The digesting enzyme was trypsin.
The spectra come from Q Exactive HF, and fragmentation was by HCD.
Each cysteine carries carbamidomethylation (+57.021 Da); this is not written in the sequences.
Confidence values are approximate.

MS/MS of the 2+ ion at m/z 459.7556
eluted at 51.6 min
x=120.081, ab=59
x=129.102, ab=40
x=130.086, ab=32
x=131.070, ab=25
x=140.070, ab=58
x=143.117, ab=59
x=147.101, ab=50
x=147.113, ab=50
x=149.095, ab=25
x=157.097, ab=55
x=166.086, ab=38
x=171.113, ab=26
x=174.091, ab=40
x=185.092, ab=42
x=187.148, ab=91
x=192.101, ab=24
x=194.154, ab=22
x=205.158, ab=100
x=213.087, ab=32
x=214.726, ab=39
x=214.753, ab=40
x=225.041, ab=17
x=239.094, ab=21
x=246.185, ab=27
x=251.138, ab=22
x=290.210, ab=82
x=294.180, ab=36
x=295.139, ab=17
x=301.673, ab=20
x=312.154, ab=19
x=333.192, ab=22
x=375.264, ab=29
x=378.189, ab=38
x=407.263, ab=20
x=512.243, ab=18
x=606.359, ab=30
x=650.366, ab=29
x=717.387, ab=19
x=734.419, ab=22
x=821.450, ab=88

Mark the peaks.
  120.081 immonium F
  129.102 y1-H2O
  130.086 y1-NH3
  147.113 y1
  157.097 a2
  185.092 b2
  294.180 y2
  295.139 b3-H2O
  407.263 y3
  512.243 b5
  606.359 y5
  717.387 y6-NH3
  734.419 y6
  821.450 y7

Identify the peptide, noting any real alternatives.
- PSQAQLFK | near certain

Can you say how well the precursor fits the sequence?
Against the calculated m/z of 459.7558, the error is -0.5 ppm.

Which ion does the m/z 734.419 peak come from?
What appears at m/z 734.419 is y6, namely the last 6 residues (QAQLFK), charge 1+.

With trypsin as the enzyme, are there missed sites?
The peptide contains none.

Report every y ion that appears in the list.
y1, y2, y3, y5, y6 and y7.